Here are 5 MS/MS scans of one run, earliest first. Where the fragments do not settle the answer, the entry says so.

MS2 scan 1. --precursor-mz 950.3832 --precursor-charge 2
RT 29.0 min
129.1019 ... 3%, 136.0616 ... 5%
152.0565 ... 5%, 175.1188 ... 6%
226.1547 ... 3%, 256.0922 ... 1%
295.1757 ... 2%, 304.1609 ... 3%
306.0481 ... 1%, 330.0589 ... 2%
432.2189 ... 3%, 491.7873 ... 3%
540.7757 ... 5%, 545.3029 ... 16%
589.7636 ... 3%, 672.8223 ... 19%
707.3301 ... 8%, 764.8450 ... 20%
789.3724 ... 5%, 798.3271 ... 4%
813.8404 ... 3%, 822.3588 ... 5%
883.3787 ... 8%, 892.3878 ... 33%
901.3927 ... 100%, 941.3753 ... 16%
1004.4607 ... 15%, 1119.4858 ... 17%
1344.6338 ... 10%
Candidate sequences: {"GTDDS(ph)PKDSQEDLQER": "99%"}
Precursor neutral mass: 1898.752 Da
Marked peaks:
129.1019 ... 3% = ?, 136.0616 ... 5% = ?
152.0565 ... 5% = ?, 175.1188 ... 6% = y1
226.1547 ... 3% = int(PK), 256.0922 ... 1% = b3-H2O
295.1757 ... 2% = ?, 304.1609 ... 3% = y2
306.0481 ... 1% = ?, 330.0589 ... 2% = ?
432.2189 ... 3% = y3, 491.7873 ... 3% = ?
540.7757 ... 5% = ?, 545.3029 ... 16% = y4
589.7636 ... 3% = ?, 672.8223 ... 19% = y11(2+)
707.3301 ... 8% = y12-H3PO4(2+), 764.8450 ... 20% = y13-H3PO4(2+)
789.3724 ... 5% = y6, 798.3271 ... 4% = b8-H3PO4
813.8404 ... 3% = y13(2+), 822.3588 ... 5% = y14-H3PO4(2+)
883.3787 ... 8% = ?, 892.3878 ... 33% = ?
901.3927 ... 100% = precursor-H3PO4(2+), 941.3753 ... 16% = precursor-H2O(2+)
1004.4607 ... 15% = y8, 1119.4858 ... 17% = y9
1344.6338 ... 10% = y11

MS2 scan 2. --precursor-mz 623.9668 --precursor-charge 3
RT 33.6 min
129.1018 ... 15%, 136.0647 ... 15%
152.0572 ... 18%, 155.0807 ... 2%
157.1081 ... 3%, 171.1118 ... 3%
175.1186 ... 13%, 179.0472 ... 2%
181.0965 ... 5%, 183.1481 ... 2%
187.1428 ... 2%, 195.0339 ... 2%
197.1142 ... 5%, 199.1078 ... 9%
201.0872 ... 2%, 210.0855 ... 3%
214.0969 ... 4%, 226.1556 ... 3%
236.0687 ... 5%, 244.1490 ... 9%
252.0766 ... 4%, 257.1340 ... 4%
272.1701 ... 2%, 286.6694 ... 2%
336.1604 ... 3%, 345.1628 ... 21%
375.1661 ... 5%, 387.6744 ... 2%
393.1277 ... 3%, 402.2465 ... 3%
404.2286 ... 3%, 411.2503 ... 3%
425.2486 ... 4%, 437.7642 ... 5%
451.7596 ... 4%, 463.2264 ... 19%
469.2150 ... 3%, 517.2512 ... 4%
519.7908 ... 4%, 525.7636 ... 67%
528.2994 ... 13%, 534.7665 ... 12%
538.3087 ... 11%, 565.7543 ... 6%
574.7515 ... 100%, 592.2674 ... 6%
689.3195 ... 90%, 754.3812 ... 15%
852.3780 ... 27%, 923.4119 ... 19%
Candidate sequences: {"RS(ph)PSKPTLAYPESNSR": "60%", "RSPS(ph)KPTLAYPESNSR": "25%", "something else": "15%"}
Precursor neutral mass: 1868.879 Da
Marked peaks for the first candidate:
129.1018 ... 15% = ?, 136.0647 ... 15% = ?
152.0572 ... 18% = ?, 155.0807 ... 2% = ?
157.1081 ... 3% = y1-H2O, 171.1118 ... 3% = ?
175.1186 ... 13% = y1, 179.0472 ... 2% = ?
181.0965 ... 5% = ?, 183.1481 ... 2% = ?
187.1428 ... 2% = ?, 195.0339 ... 2% = ?
197.1142 ... 5% = ?, 199.1078 ... 9% = ?
201.0872 ... 2% = ?, 210.0855 ... 3% = ?
214.0969 ... 4% = ?, 226.1556 ... 3% = ?
236.0687 ... 5% = ?, 244.1490 ... 9% = ?
252.0766 ... 4% = ?, 257.1340 ... 4% = ?
272.1701 ... 2% = ?, 286.6694 ... 2% = ?
336.1604 ... 3% = y6-H2O(2+), 345.1628 ... 21% = y6(2+)
375.1661 ... 5% = ?, 387.6744 ... 2% = ?
393.1277 ... 3% = ?, 402.2465 ... 3% = ?
404.2286 ... 3% = ?, 411.2503 ... 3% = ?
425.2486 ... 4% = b8-H3PO4(2+), 437.7642 ... 5% = ?
451.7596 ... 4% = ?, 463.2264 ... 19% = y4
469.2150 ... 3% = ?, 517.2512 ... 4% = ?
519.7908 ... 4% = ?, 525.7636 ... 67% = ?
528.2994 ... 13% = ?, 534.7665 ... 12% = ?
538.3087 ... 11% = b5-H3PO4, 565.7543 ... 6% = ?
574.7515 ... 100% = ?, 592.2674 ... 6% = y5
689.3195 ... 90% = y6, 754.3812 ... 15% = ?
852.3780 ... 27% = y7, 923.4119 ... 19% = y8

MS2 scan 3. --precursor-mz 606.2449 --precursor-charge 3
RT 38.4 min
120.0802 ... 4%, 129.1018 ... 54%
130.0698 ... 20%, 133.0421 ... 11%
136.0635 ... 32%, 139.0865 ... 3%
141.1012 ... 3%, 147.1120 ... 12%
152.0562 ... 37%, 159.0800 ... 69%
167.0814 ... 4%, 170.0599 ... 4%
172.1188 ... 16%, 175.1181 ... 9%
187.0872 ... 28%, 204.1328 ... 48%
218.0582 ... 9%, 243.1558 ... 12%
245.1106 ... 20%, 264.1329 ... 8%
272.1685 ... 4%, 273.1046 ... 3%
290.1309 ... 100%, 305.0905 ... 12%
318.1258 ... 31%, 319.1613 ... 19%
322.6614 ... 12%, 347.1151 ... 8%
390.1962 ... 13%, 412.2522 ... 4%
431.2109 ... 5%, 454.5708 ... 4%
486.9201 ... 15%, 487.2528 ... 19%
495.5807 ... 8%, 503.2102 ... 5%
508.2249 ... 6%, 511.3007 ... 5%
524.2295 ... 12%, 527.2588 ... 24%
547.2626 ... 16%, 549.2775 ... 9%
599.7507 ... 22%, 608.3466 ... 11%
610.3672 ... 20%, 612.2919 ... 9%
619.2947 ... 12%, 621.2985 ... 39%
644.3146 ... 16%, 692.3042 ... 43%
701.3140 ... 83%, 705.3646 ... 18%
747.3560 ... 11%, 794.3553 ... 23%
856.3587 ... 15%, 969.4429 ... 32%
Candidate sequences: {"MWC(cam)GSKLS(ph)MEHADGK": "99%"}
Precursor neutral mass: 1815.713 Da
Marked peaks:
120.0802 ... 4% = ?, 129.1018 ... 54% = y1-H2O
130.0698 ... 20% = ?, 133.0421 ... 11% = imm(C(cam))
136.0635 ... 32% = ?, 139.0865 ... 3% = ?
141.1012 ... 3% = ?, 147.1120 ... 12% = y1
152.0562 ... 37% = ?, 159.0800 ... 69% = ?
167.0814 ... 4% = ?, 170.0599 ... 4% = ?
172.1188 ... 16% = ?, 175.1181 ... 9% = ?
187.0872 ... 28% = y4-NH3(2+), 204.1328 ... 48% = y2
218.0582 ... 9% = int(C(cam)G), 243.1558 ... 12% = ?
245.1106 ... 20% = ?, 264.1329 ... 8% = y5(2+)
272.1685 ... 4% = ?, 273.1046 ... 3% = ?
290.1309 ... 100% = a2, 305.0905 ... 12% = int(C(cam)GS)
318.1258 ... 31% = b2, 319.1613 ... 19% = y3
322.6614 ... 12% = ?, 347.1151 ... 8% = int(WC(cam))
390.1962 ... 13% = y4, 412.2522 ... 4% = ?
431.2109 ... 5% = ?, 454.5708 ... 4% = ?
486.9201 ... 15% = ?, 487.2528 ... 19% = ?
495.5807 ... 8% = ?, 503.2102 ... 5% = ?
508.2249 ... 6% = ?, 511.3007 ... 5% = ?
524.2295 ... 12% = ?, 527.2588 ... 24% = y5
547.2626 ... 16% = ?, 549.2775 ... 9% = y10-H3PO4(2+)
599.7507 ... 22% = ?, 608.3466 ... 11% = ?
610.3672 ... 20% = ?, 612.2919 ... 9% = ?
619.2947 ... 12% = ?, 621.2985 ... 39% = y12-H3PO4(2+)
644.3146 ... 16% = ?, 692.3042 ... 43% = ?
701.3140 ... 83% = y13-H3PO4(2+), 705.3646 ... 18% = ?
747.3560 ... 11% = ?, 794.3553 ... 23% = y14-H3PO4(2+)
856.3587 ... 15% = y8-H3PO4, 969.4429 ... 32% = y9-H3PO4

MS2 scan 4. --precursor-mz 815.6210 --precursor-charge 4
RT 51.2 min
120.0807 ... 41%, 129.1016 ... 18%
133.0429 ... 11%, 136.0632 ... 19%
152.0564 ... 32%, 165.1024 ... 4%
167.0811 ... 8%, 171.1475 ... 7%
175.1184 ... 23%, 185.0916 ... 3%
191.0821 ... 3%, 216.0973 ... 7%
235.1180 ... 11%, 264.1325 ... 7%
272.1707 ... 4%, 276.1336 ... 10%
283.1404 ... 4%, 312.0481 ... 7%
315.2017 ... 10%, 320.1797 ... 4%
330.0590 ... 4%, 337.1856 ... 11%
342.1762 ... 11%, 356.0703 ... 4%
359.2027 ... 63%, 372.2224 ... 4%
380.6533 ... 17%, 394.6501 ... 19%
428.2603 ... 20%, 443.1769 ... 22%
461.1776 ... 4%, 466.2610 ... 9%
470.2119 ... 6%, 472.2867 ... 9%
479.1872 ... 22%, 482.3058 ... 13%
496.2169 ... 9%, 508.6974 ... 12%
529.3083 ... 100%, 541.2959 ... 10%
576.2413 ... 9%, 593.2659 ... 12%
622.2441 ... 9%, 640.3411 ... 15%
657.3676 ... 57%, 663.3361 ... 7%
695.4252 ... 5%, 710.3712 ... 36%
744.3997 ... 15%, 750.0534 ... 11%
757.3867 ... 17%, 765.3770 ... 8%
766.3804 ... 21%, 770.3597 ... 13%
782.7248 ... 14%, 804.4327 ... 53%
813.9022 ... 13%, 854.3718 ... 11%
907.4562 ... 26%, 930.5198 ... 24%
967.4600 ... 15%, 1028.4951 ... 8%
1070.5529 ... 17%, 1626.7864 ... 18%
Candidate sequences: {"QPSNS(ph)PPPMSSAMIQPHGAASSSQFQGLPSR": "75%", "QPS(ph)NSPPPMSSAMIQPHGAASSSQFQGLPSR": "10%", "something else": "15%"}
Precursor neutral mass: 3258.455 Da
Marked peaks for the first candidate:
120.0807 ... 41% = imm(F), 129.1016 ... 18% = ?
133.0429 ... 11% = ?, 136.0632 ... 19% = ?
152.0564 ... 32% = ?, 165.1024 ... 4% = ?
167.0811 ... 8% = int(PS-H2O), 171.1475 ... 7% = ?
175.1184 ... 23% = y1, 185.0916 ... 3% = int(PS)
191.0821 ... 3% = ?, 216.0973 ... 7% = int(SQ)
235.1180 ... 11% = int(PH), 264.1325 ... 7% = ?
272.1707 ... 4% = ?, 276.1336 ... 10% = int(QF)
283.1404 ... 4% = ?, 312.0481 ... 7% = ?
315.2017 ... 10% = ?, 320.1797 ... 4% = y6-H2O(2+)
330.0590 ... 4% = ?, 337.1856 ... 11% = ?
342.1762 ... 11% = y3-NH3, 356.0703 ... 4% = ?
359.2027 ... 63% = y3, 372.2224 ... 4% = ?
380.6533 ... 17% = ?, 394.6501 ... 19% = ?
428.2603 ... 20% = ?, 443.1769 ... 22% = ?
461.1776 ... 4% = ?, 466.2610 ... 9% = ?
470.2119 ... 6% = ?, 472.2867 ... 9% = y4
479.1872 ... 22% = ?, 482.3058 ... 13% = ?
496.2169 ... 9% = b5-H3PO4, 508.6974 ... 12% = ?
529.3083 ... 100% = y5, 541.2959 ... 10% = ?
576.2413 ... 9% = ?, 593.2659 ... 12% = b6-H3PO4
622.2441 ... 9% = ?, 640.3411 ... 15% = y6-NH3
657.3676 ... 57% = y6, 663.3361 ... 7% = ?
695.4252 ... 5% = ?, 710.3712 ... 36% = ?
744.3997 ... 15% = ?, 750.0534 ... 11% = ?
757.3867 ... 17% = ?, 765.3770 ... 8% = y15(2+)
766.3804 ... 21% = ?, 770.3597 ... 13% = ?
782.7248 ... 14% = ?, 804.4327 ... 53% = y7
813.9022 ... 13% = y16(2+), 854.3718 ... 11% = ?
907.4562 ... 26% = ?, 930.5198 ... 24% = ?
967.4600 ... 15% = ?, 1028.4951 ... 8% = ?
1070.5529 ... 17% = ?, 1626.7864 ... 18% = y16

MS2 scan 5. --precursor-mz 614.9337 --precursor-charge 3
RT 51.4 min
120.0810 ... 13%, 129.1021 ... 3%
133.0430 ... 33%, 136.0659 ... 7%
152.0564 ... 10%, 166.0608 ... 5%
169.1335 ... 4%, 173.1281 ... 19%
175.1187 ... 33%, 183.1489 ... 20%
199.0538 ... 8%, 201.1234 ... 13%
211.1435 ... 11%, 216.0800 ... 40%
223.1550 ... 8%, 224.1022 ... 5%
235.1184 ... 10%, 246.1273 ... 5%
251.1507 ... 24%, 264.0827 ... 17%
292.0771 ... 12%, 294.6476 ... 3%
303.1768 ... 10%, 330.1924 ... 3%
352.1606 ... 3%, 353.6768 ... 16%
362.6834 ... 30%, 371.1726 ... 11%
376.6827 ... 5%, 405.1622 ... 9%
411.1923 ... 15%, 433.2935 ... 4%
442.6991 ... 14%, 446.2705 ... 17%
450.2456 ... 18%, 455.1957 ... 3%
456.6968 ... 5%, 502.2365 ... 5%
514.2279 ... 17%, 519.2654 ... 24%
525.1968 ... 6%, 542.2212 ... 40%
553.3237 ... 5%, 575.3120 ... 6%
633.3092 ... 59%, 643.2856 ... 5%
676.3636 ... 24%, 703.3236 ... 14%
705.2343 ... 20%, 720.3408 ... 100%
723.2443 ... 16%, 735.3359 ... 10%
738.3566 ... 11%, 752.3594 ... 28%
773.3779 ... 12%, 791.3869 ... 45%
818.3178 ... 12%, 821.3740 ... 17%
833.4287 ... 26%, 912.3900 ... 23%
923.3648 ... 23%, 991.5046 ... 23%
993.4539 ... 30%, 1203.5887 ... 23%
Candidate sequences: {"C(cam)MLHPIC(cam)LSNS(ph)FQR": "99%"}
Precursor neutral mass: 1841.779 Da
Marked peaks:
120.0810 ... 13% = imm(F), 129.1021 ... 3% = ?
133.0430 ... 33% = a1, 136.0659 ... 7% = ?
152.0564 ... 10% = ?, 166.0608 ... 5% = ?
169.1335 ... 4% = ?, 173.1281 ... 19% = int(LS-CO)
175.1187 ... 33% = y1, 183.1489 ... 20% = int(PI-CO)
199.0538 ... 8% = ?, 201.1234 ... 13% = int(LS)
211.1435 ... 11% = int(PI), 216.0800 ... 40% = ?
223.1550 ... 8% = int(LH-CO), 224.1022 ... 5% = ?
235.1184 ... 10% = int(HP), 246.1273 ... 5% = ?
251.1507 ... 24% = int(LH), 264.0827 ... 17% = a2
292.0771 ... 12% = b2, 294.6476 ... 3% = ?
303.1768 ... 10% = y2, 330.1924 ... 3% = ?
352.1606 ... 3% = ?, 353.6768 ... 16% = ?
362.6834 ... 30% = ?, 371.1726 ... 11% = int(PIC(cam))
376.6827 ... 5% = b6(2+), 405.1622 ... 9% = b3
411.1923 ... 15% = ?, 433.2935 ... 4% = ?
442.6991 ... 14% = ?, 446.2705 ... 17% = ?
450.2456 ... 18% = y3, 455.1957 ... 3% = ?
456.6968 ... 5% = b7(2+), 502.2365 ... 5% = ?
514.2279 ... 17% = a4, 519.2654 ... 24% = y4-H3PO4
525.1968 ... 6% = ?, 542.2212 ... 40% = b4
553.3237 ... 5% = ?, 575.3120 ... 6% = ?
633.3092 ... 59% = y5-H3PO4, 643.2856 ... 5% = ?
676.3636 ... 24% = ?, 703.3236 ... 14% = ?
705.2343 ... 20% = ?, 720.3408 ... 100% = y6-H3PO4
723.2443 ... 16% = ?, 735.3359 ... 10% = ?
738.3566 ... 11% = ?, 752.3594 ... 28% = b6
773.3779 ... 12% = ?, 791.3869 ... 45% = ?
818.3178 ... 12% = y6, 821.3740 ... 17% = ?
833.4287 ... 26% = y7-H3PO4, 912.3900 ... 23% = b7
923.3648 ... 23% = ?, 991.5046 ... 23% = ?
993.4539 ... 30% = y8-H3PO4, 1203.5887 ... 23% = y10-H3PO4

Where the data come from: Sample species: Homo sapiens. Recorded for this sample: material: cancer cell line. Enzymatic digestion was performed using trypsin. The instrument used was Q Exactive Plus.